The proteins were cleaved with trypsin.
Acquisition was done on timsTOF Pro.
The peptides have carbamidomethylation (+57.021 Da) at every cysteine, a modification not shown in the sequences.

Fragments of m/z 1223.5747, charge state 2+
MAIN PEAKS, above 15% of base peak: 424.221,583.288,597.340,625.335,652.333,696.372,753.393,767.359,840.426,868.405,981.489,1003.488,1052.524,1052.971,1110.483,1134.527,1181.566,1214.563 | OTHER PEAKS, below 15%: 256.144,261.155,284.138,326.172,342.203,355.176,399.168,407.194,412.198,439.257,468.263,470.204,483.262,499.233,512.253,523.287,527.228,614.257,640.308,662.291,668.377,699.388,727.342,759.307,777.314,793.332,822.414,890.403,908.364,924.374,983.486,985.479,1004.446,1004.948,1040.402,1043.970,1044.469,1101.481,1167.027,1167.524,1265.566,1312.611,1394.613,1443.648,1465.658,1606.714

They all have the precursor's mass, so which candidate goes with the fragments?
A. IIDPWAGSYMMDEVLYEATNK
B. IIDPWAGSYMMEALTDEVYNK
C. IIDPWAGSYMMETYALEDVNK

It's B: IIDPWAGSYMMEALTDEVYNK. The b and y ion matches total 18 for A, 27 for B and 20 for C.

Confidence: firm, 99%
Peak identities: y18++ = 1052.97, b6 = 696.37, y19++ = 1110.48, y7 = 868.41, y3 = 424.22, b7 = 753.39, b5 = 625.34, b8 = 840.43, y8 = 981.49, y9 = 1052.52, y6 = 767.36, y10 = 1181.57, y5 = 652.33, b10 = 1134.53, a5 = 597.34, prec-H2O++ = 1214.56, b9 = 1003.49, internal PWA = 355.18, y4 = 523.29, internal DPWA = 470.20, y11 = 1312.61, b9-H2O = 985.48, y12 = 1443.65, y2 = 261.16, b11 = 1265.57, internal DPW = 399.17, b3 = 342.20, a6 = 668.38, b12 = 1394.61, b8-H2O = 822.41, y18-H2O++ iso1 = 1044.47, y20++ iso1 = 1167.52, internal PW = 284.14, b13 = 1465.66, y17++ iso1 = 1004.95, b4 = 439.26, internal PWAGSY = 662.29, internal PW-CO = 256.14, y3-NH3 = 407.19, y19-H2O++ = 1101.48, y18-H2O++ = 1043.97, y13 = 1606.71, y17++ = 1004.45, internal PWAGS = 499.23, y20++ = 1167.03, internal PWAG = 412.20, internal IDP = 326.17, internal IDPW = 512.25